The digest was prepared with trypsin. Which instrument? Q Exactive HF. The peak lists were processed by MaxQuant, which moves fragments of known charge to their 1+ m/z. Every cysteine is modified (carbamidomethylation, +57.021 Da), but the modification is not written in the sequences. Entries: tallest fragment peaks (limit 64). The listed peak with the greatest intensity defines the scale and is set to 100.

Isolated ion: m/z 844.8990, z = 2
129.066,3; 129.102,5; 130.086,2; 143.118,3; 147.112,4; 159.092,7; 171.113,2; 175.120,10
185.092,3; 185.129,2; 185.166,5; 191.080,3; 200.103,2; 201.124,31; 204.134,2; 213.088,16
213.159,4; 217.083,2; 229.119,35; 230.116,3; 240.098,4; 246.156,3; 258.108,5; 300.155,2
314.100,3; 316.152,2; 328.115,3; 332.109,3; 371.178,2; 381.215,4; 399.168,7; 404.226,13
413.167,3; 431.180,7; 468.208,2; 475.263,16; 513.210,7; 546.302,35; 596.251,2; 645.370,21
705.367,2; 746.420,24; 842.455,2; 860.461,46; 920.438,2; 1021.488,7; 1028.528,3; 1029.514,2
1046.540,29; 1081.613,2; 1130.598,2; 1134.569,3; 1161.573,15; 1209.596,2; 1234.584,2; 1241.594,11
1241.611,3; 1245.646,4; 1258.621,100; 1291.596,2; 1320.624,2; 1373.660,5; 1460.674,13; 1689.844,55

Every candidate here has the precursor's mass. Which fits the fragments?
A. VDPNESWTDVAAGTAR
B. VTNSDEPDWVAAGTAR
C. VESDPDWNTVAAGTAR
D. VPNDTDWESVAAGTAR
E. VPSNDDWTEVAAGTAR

Choice C, VESDPDWNTVAAGTAR. Matched b and y ions per candidate: 7 for A, 7 for B, 16 for C, 6 for D and 7 for E.

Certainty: 0.99
Fragment ions: 175.120 [y(1)], 246.156 [y(2)], 404.226 [y(4)], 475.263 [y(5)], 546.302 [y(6)], 645.370 [y(7)], 746.420 [y(8)], 860.461 [y(9)], 1046.540 [y(10)], 1161.573 [y(11)], 1258.621 [y(12)], 1373.660 [y(13)], 1460.674 [y(14)], 229.119 [b(2)], 316.152 [b(3)], 431.180 [b(4)], 842.455 [y(9)-H2O], 1028.528 [y(10)-H2O], 1029.514 [y(10)-NH3], 1241.594 [y(12)-NH3], 413.167 [b(4)-H2O], 201.124 [a(2)], 129.066 [internal AG], 143.118 [internal VA-CO], 171.113 [internal VA], 185.092 [internal DP-CO], 200.103 [internal AAG], 213.088 [internal DP], 217.083 [internal ES], 230.116 [internal AGT], 314.100 [internal ESD-H2O], 328.115 [internal DPD], 332.109 [internal ESD], 399.168 [internal PDW], 513.210 [internal PDWN], 159.092 [W immonium]